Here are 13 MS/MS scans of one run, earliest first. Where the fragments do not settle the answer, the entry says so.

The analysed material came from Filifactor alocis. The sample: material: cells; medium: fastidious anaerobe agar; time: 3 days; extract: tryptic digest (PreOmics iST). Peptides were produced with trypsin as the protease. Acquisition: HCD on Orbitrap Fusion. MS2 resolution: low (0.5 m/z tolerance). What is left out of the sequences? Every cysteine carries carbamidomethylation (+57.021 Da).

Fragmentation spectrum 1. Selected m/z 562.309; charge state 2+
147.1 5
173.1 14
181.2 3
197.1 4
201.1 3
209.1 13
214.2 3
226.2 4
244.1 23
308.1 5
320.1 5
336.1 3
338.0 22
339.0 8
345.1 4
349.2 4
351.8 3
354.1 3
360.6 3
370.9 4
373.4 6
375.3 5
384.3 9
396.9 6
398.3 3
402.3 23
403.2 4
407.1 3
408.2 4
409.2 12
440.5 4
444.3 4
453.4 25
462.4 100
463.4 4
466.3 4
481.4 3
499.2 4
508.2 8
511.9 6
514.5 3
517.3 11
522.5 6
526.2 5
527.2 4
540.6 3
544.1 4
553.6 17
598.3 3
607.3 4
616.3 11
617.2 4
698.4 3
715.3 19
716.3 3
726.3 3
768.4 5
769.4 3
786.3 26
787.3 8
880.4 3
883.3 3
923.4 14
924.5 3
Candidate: TVHAVVN(deam)GTPK (confident)
Source protein: Large ribosomal subunit protein bL28 (rpmB, D6GR09)
Ion assignments: [(147.1, "y1"), (244.1, "y2"), (345.1, "y3"), (402.3, "y4"), (517.3, "y5"), (616.3, "y6"), (715.3, "y7"), (786.3, "y8"), (923.4, "y9"), (462.4, "y9++"), (201.1, "b2"), (338.0, "b3"), (409.2, "b4"), (508.2, "b5"), (607.3, "b6"), (880.4, "b9"), (226.2, "y2-H2O"), (499.2, "y5-H2O"), (598.3, "y6-H2O"), (698.4, "y7-NH3"), (768.4, "y8-H2O"), (453.4, "y9-H2O++"), (320.1, "b3-H2O"), (173.1, "a2"), (553.6, "precursor-H2O++"), (403.2, "y4 isotope"), (617.2, "y6 isotope"), (716.3, "y7 isotope"), (787.3, "y8 isotope"), (924.5, "y9 isotope")]

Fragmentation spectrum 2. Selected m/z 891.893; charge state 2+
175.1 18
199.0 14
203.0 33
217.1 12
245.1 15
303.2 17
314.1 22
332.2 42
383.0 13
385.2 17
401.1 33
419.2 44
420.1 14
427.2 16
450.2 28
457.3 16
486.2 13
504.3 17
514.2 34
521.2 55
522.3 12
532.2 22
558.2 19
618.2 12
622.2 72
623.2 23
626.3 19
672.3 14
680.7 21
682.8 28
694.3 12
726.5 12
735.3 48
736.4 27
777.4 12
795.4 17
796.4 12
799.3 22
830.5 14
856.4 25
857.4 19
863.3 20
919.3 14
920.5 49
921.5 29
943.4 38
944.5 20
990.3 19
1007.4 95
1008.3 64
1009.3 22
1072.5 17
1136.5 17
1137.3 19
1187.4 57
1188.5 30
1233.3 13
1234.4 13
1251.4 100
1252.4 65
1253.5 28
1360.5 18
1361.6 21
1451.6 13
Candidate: SDESLN(deam)ESGQLTAM(ox)QR (probable) or SDESLNESGQ(deam)LTAM(ox)QR (unlikely)
Source protein: Glutaconyl-CoA decarboxylase subunit alpha (gcdA, D6GTN3)
Ion assignments (best match): [(303.2, "y2"), (450.2, "y3"), (521.2, "y4"), (622.2, "y5"), (735.3, "y6"), (920.5, "y8"), (1007.4, "y9"), (1136.5, "y10"), (1251.4, "y11"), (626.3, "y11++"), (682.8, "y12++"), (1451.6, "y13"), (726.5, "y13++"), (203.0, "b2"), (332.2, "b3"), (419.2, "b4"), (532.2, "b5"), (990.3, "y9-NH3"), (314.1, "b3-H2O"), (401.1, "b4-H2O"), (514.2, "b5-H2O"), (175.1, "y1 or a2"), (863.3, "b8 or y7"), (420.1, "b4 isotope"), (522.3, "y4 isotope"), (623.2, "y5 isotope"), (736.4, "y6 isotope"), (921.5, "y8 isotope"), (1008.3, "y9 isotope"), (1252.4, "y11 isotope")]

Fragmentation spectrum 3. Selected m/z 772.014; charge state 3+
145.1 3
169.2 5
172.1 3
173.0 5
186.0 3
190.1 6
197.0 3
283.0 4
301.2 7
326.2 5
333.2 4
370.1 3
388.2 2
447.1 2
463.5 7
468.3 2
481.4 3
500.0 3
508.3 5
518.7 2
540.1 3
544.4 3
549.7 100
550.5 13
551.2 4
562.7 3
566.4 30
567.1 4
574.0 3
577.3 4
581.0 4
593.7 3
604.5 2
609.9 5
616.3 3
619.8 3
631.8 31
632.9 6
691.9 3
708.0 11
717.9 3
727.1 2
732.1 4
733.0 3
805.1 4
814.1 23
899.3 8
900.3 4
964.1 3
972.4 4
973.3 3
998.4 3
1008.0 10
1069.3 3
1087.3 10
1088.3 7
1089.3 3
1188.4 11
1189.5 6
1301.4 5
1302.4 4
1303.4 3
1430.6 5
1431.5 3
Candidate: DGQSEGNPVELTN(deam)GNTTHEWK (likely) or DGQSEGNPVELTNGN(deam)TTHEWK (unlikely)
Source protein: LPXTG-motif cell wall anchor domain protein (HMPREF0389_01750, E8RK80)
Ion assignments (best match): [(333.2, "y2"), (972.4, "y8"), (1087.3, "y9"), (1188.4, "y10"), (1430.6, "y12"), (814.1, "y14++"), (899.3, "y16++"), (964.1, "y17++"), (173.0, "b2"), (301.2, "b3"), (1069.3, "y9-H2O"), (283.0, "b3-H2O"), (370.1, "b4-H2O"), (145.1, "a2"), (973.3, "y8 isotope"), (1088.3, "y9 isotope"), (1189.5, "y10 isotope"), (1431.5, "y12 isotope")]

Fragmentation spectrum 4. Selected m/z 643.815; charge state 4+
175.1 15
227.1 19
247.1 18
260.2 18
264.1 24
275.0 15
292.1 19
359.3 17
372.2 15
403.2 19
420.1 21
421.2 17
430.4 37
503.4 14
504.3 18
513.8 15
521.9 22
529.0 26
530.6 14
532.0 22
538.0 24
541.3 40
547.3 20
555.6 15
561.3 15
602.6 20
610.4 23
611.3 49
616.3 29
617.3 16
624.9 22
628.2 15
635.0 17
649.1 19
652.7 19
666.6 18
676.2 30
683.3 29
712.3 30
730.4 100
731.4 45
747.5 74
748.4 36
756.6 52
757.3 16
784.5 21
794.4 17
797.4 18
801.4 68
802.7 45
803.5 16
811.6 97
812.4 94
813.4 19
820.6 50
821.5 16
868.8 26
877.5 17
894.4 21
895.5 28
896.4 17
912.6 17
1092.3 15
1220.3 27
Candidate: QYQPEVEHHFSEQMANSVAVLK picked at isotope +1 (confident)
Source protein: Uncharacterized protein (HMPREF0389_01117, D6GQY9)
Ion assignments: [(260.2, "y2"), (359.3, "y3"), (430.4, "y4"), (616.3, "y6"), (730.4, "y7"), (801.4, "y8"), (292.1, "b2"), (420.1, "b3"), (756.6, "b12++"), (820.6, "b13++"), (275.0, "b2-NH3"), (628.2, "b5-H2O"), (912.6, "b15-H2O++"), (264.1, "a2"), (731.4, "y7 isotope")]

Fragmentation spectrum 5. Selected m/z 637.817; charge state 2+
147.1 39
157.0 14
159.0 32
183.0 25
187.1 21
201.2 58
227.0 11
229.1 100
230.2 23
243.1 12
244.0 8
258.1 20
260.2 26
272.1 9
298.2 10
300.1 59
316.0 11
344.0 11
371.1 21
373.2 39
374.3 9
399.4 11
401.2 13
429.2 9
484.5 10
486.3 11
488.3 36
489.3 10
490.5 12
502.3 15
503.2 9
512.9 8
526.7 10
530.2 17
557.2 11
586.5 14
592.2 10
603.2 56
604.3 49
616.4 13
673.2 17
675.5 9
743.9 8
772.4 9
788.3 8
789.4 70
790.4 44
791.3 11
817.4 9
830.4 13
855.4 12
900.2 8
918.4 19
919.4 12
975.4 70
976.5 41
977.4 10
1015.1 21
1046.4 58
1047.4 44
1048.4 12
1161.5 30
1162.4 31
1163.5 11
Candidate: LDAGEWN(deam)DIIK (probable)
Source protein: Copper amine oxidase-like N-terminal domain-containing protein (HMPREF0389_01489, D6GTQ0)
Ion assignments: [(147.1, "y1"), (260.2, "y2"), (373.2, "y3"), (488.3, "y4"), (603.2, "y5"), (789.4, "y6"), (918.4, "y7"), (975.4, "y8"), (1046.4, "y9"), (1161.5, "y10"), (229.1, "b2"), (300.1, "b3"), (243.1, "y2-NH3"), (772.4, "y6-NH3"), (201.2, "a2"), (272.1, "a3"), (159.0, "imm(W)"), (374.3, "y3 isotope"), (489.3, "y4 isotope"), (790.4, "y6 isotope"), (919.4, "y7 isotope"), (976.5, "y8 isotope"), (1047.4, "y9 isotope")]

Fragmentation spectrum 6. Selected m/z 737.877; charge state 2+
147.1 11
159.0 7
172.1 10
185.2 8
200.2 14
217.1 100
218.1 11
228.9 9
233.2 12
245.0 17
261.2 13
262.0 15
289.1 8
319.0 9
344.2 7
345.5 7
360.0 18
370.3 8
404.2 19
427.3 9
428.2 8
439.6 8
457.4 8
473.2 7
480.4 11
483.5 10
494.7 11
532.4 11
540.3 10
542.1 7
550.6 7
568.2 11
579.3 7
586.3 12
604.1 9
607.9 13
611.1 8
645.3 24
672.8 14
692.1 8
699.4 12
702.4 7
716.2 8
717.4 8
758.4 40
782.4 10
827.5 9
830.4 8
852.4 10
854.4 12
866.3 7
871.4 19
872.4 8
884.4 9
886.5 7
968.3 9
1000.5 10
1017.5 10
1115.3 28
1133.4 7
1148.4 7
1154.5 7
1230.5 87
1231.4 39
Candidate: MIN(deam)DEIILQDAAK (confident)
Source protein: PPIC-type PPIASE domain protein (HMPREF0389_00275, D6GRR9)
Ion assignments: [(147.1, "y1"), (289.1, "y3"), (404.2, "y4"), (532.4, "y5"), (645.3, "y6"), (758.4, "y7"), (871.4, "y8"), (1000.5, "y9"), (1115.3, "y10"), (1230.5, "y11"), (245.0, "b2"), (360.0, "b3"), (604.1, "b5"), (717.4, "b6"), (830.4, "b7"), (200.2, "y2-H2O"), (854.4, "y8-NH3"), (586.3, "b5-H2O"), (217.1, "a2"), (872.4, "y8 isotope"), (1231.4, "y11 isotope")]

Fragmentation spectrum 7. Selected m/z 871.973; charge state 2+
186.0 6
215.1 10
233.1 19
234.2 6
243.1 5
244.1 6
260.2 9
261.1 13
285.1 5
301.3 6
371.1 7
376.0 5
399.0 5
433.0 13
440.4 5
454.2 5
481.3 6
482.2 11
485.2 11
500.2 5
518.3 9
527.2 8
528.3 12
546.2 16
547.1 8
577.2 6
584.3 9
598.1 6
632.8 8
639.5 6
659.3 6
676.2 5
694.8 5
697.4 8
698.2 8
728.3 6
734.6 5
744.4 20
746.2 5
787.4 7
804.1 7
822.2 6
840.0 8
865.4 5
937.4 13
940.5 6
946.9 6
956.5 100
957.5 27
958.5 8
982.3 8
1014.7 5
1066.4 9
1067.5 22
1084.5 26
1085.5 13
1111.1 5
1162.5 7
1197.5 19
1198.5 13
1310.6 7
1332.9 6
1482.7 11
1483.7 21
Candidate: M(ox)IN(deam)GLLQPDSGQVLIK (confident)
Source protein: ABC transporter, ATP-binding protein (HMPREF0389_01510, D6GTS1)
Ion assignments: [(260.2, "y2"), (744.4, "y7"), (956.5, "y9"), (1084.5, "y10"), (1197.5, "y11"), (1310.6, "y12"), (1482.7, "y14"), (261.1, "b2"), (376.0, "b3"), (433.0, "b4"), (546.2, "b5"), (659.3, "b6"), (787.4, "b7"), (1483.7, "b14"), (454.2, "y4-H2O"), (1066.4, "y10-H2O"), (1067.5, "y10-NH3"), (528.3, "b5-H2O"), (982.3, "b9-NH3"), (233.1, "a2"), (518.3, "a5"), (957.5, "y9 isotope"), (1085.5, "y10 isotope"), (1198.5, "y11 isotope")]

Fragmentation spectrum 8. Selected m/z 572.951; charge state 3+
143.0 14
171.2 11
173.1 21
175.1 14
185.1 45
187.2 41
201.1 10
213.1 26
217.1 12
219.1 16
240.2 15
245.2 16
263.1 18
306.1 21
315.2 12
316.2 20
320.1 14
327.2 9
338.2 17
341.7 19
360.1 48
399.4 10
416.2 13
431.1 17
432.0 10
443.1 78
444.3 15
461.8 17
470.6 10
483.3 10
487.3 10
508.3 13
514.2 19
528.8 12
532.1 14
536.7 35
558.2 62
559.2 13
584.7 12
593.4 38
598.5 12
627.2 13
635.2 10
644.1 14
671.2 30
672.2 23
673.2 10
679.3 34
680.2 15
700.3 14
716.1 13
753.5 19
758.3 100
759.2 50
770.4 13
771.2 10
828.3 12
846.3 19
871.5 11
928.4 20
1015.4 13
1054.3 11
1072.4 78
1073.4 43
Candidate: DPFATIGSGISLN(deam)HMR (probable)
Source protein: Arginine deiminase (arcA, D6GTZ4)
Ion assignments: [(175.1, "y1"), (306.1, "y2"), (443.1, "y3"), (558.2, "y4"), (671.2, "y5"), (758.3, "y6"), (871.5, "y7"), (928.4, "y8"), (1015.4, "y9"), (508.3, "y9++"), (1072.4, "y10"), (536.7, "y10++"), (593.4, "y11++"), (644.1, "y12++"), (679.3, "y13++"), (213.1, "b2"), (360.1, "b3"), (431.1, "b4"), (532.1, "b5"), (846.3, "b9"), (514.2, "b5-H2O"), (828.3, "b9-H2O"), (185.1, "a2"), (444.3, "y3 isotope"), (559.2, "y4 isotope"), (759.2, "y6 isotope"), (1073.4, "y10 isotope")]

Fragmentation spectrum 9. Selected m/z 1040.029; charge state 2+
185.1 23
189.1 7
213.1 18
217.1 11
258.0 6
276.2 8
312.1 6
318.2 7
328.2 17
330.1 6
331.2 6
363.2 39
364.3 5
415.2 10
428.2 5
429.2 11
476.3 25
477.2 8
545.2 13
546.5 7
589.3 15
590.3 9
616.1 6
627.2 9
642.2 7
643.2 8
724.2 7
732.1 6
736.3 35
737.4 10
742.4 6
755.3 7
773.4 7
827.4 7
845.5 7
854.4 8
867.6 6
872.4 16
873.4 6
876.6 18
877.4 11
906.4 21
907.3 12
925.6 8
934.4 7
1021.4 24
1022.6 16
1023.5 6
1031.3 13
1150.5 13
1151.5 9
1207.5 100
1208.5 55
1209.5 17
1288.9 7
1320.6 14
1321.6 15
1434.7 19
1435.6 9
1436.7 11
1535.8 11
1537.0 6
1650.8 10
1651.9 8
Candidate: VLDTN(deam)TNIGEDGLFLLSEK (likely) or VLDTNTN(deam)IGEDGLFLLSEK (unlikely)
Source protein: Repeat protein (HMPREF0389_01703, E8RKA3)
Ion assignments (best match): [(276.2, "y2"), (363.2, "y3"), (476.3, "y4"), (589.3, "y5"), (736.3, "y6"), (906.4, "y8"), (1021.4, "y9"), (1150.5, "y10"), (1207.5, "y11"), (1320.6, "y12"), (1434.7, "y13"), (1535.8, "y14"), (1650.8, "y15"), (876.6, "y16++"), (934.4, "y17++"), (213.1, "b2"), (328.2, "b3"), (429.2, "b4"), (872.4, "b8"), (258.0, "y2-H2O"), (627.2, "b6-H2O"), (742.4, "b7-NH3"), (854.4, "b8-H2O"), (185.1, "a2"), (364.3, "y3 isotope"), (477.2, "y4 isotope"), (737.4, "y6 isotope"), (873.4, "b8 isotope"), (907.3, "y8 isotope"), (1022.6, "y9 isotope"), (1151.5, "y10 isotope"), (1208.5, "y11 isotope"), (1321.6, "y12 isotope"), (1435.6, "y13 isotope"), (1651.9, "y15 isotope")]

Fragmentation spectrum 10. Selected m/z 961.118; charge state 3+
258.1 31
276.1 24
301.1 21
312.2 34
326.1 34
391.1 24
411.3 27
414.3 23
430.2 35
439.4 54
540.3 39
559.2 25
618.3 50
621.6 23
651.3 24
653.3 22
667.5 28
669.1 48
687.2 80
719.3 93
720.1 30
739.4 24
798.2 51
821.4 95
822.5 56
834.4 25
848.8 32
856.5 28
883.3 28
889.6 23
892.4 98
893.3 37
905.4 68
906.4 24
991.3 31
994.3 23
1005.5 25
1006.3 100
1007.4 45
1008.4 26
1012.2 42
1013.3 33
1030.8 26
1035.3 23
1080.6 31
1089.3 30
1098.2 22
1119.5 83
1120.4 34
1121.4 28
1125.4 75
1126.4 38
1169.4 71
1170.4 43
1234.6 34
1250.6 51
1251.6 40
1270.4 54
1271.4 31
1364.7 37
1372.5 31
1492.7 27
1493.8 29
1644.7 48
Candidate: N(deam)GQEEGAPVELINGTTTYTWTNLDEK (probable)
Source protein: LPXTG-motif cell wall anchor domain protein (HMPREF0389_01336, D6GT98)
Ion assignments: [(276.1, "y2"), (391.1, "y3"), (618.3, "y5"), (719.3, "y6"), (905.4, "y7"), (1006.3, "y8"), (1169.4, "y9"), (1270.4, "y10"), (1098.2, "y19++"), (301.1, "b3"), (430.2, "b4"), (559.2, "b5"), (687.2, "b7"), (883.3, "b9"), (1012.2, "b10"), (1125.4, "b11"), (994.3, "b10-H2O"), (1089.3, "y19-H2O++ or y19-NH3++"), (720.1, "y6 isotope"), (906.4, "y7 isotope"), (1007.4, "y8 isotope"), (1013.3, "b10 isotope"), (1126.4, "b11 isotope"), (1170.4, "y9 isotope"), (1271.4, "y10 isotope")]

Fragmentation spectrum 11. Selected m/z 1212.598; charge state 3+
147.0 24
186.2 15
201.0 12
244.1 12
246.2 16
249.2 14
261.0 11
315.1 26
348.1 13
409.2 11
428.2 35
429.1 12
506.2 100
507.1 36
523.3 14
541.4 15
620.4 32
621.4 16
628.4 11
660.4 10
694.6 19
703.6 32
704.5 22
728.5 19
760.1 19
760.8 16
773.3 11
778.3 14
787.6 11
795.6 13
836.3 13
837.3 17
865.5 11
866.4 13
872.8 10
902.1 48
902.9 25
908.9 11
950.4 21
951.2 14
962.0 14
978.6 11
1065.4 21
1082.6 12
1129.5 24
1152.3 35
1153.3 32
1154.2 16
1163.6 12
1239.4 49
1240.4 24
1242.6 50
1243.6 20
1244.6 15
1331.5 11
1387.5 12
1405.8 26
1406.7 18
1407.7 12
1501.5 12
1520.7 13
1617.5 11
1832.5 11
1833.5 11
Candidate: SLNLLSYKPIIYIANVSEDN(deam)FSSDNSENPYVK picked at isotope +1 (likely) or SLNLLSYKPIIYIAN(deam)VSEDNFSSDNSENPYVK picked at isotope +1 (unlikely) or SLNLLSYKPIIYIANVSEDNFSSDN(deam)SENPYVK picked at isotope +1 (unlikely)
Source protein: Ribosome-binding ATPase YchF (ychF, D6GR42)
Ion assignments (best match): [(147.0, "y1"), (246.2, "y2"), (409.2, "y3"), (506.2, "y4"), (620.4, "y5"), (836.3, "y7"), (950.4, "y8"), (1065.4, "y9"), (1152.3, "y10"), (1239.4, "y11"), (1501.5, "y13"), (201.0, "b2"), (315.1, "b3"), (428.2, "b4"), (541.4, "b5"), (628.4, "b6"), (1129.5, "b10"), (1405.8, "b12"), (703.6, "b12++"), (760.1, "b13++"), (795.6, "b14++"), (902.1, "b16++"), (523.3, "b5-H2O"), (773.3, "b7-H2O"), (1242.6, "b11 or b22++"), (429.1, "b4 isotope"), (507.1, "y4 isotope"), (621.4, "y5 isotope"), (1153.3, "y10 isotope"), (1240.4, "y11 isotope"), (1406.7, "b12 isotope")]

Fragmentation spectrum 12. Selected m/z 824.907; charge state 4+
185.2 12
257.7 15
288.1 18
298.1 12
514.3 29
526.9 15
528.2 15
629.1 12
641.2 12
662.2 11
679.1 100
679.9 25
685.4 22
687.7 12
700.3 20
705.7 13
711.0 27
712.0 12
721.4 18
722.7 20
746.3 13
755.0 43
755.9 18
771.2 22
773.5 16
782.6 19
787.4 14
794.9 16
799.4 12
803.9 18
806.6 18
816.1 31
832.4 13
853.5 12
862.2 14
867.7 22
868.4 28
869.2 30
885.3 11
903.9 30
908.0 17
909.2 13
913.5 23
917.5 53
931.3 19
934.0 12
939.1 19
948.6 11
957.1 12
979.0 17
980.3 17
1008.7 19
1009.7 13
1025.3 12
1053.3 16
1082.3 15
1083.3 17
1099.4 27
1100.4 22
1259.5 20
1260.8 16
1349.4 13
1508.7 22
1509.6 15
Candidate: TPVGFFEAIRDFQPEVLSYGENNGNPELR picked at isotope +1 (probable)
Source protein: Aminotransferase (HMPREF0389_00952, D6GQH7)
Ion assignments: [(288.1, "y2"), (514.3, "y4"), (257.7, "y4++"), (685.4, "y6"), (799.4, "y7"), (913.5, "y8"), (1099.4, "y10"), (816.1, "y21+++"), (1259.5, "y22++"), (298.1, "b3"), (1508.7, "b13"), (755.0, "b13++"), (917.5, "b16++"), (1008.7, "b18-H2O++"), (1100.4, "y10 isotope"), (1509.6, "b13 isotope")]

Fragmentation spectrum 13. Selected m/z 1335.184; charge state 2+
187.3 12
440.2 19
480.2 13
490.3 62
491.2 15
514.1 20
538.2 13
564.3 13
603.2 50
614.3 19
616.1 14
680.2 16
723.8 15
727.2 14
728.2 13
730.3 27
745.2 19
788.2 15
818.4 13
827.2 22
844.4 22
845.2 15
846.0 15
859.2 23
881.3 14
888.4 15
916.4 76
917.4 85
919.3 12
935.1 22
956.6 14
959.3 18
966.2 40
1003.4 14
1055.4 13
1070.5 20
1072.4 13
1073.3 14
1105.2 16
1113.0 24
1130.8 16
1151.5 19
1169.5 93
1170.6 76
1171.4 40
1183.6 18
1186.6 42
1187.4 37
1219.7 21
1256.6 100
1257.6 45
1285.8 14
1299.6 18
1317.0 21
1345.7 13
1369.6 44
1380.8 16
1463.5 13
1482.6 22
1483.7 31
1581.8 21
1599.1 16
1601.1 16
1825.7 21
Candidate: NPSGEEMVDQVIISPGVPTDLPFVK picked at isotope +1 (confident)
Source protein: UDP-N-acetylmuramoylalanine--D-glutamate ligase (murD, D6GRV0)
Ion assignments: [(490.3, "y4"), (603.2, "y5"), (916.4, "y8"), (1072.4, "y10"), (1169.5, "y11"), (1256.6, "y12"), (1369.6, "y13"), (1581.8, "y15"), (745.2, "b7"), (844.4, "b8"), (959.3, "b9"), (1299.6, "b12"), (1055.4, "y10-NH3"), (1151.5, "y11-H2O"), (727.2, "b7-H2O"), (827.2, "b8-NH3"), (1482.6, "y14 or b14-NH3"), (491.2, "y4 isotope"), (845.2, "b8 isotope"), (1170.6, "y11 isotope"), (1257.6, "y12 isotope")]